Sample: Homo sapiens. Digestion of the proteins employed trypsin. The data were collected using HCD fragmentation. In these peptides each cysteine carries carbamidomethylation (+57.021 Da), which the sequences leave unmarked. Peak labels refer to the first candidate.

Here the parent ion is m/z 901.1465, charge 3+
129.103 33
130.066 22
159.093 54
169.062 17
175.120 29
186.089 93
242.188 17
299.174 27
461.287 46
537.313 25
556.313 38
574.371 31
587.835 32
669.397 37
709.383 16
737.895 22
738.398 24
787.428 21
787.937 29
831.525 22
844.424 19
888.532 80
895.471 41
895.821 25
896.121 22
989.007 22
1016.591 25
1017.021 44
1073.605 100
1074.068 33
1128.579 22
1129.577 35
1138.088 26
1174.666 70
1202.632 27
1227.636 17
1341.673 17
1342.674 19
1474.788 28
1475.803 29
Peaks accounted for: y1 = 175.120 | y4 = 461.287 | y5 = 574.371 | y9 = 888.532 | y10 = 1016.591 | y11 = 1073.605 | y11²⁺ = 537.313 | y12 = 1174.666 | y12²⁺ = 587.835 | y14²⁺ = 709.383 | y15 = 1474.788 | y15²⁺ = 737.895 | y16²⁺ = 787.428 | y18²⁺ = 895.471 | y20²⁺ = 1017.021 | y22²⁺ = 1138.088 | b2 = 186.089 | b3 = 299.174 | b5 = 556.313 | b6 = 669.397 | b10 = 1128.579 | b11 = 1227.636 | b13 = 1341.673 | y22-NH3²⁺ = 1129.577 | b2-NH3 = 169.062 | int(IK) = 242.188 | imm W = 159.093 | y15²⁺ isotope = 738.398 | y16²⁺ isotope = 787.937 | b13 isotope = 1342.674 | y15 isotope = 1475.803
Potential peptides:
  GQIKEIGWTDVGGWTGQGGSILGTKR [very high]
Mods: none
Bond coverage: 17 of 25
Taxon: Homo sapiens
Precursor neutral mass: 2700.418 Da
Residues the ladder does not order: G1-Q2, G7-W8, T9-D10, G18-I21, G23-K25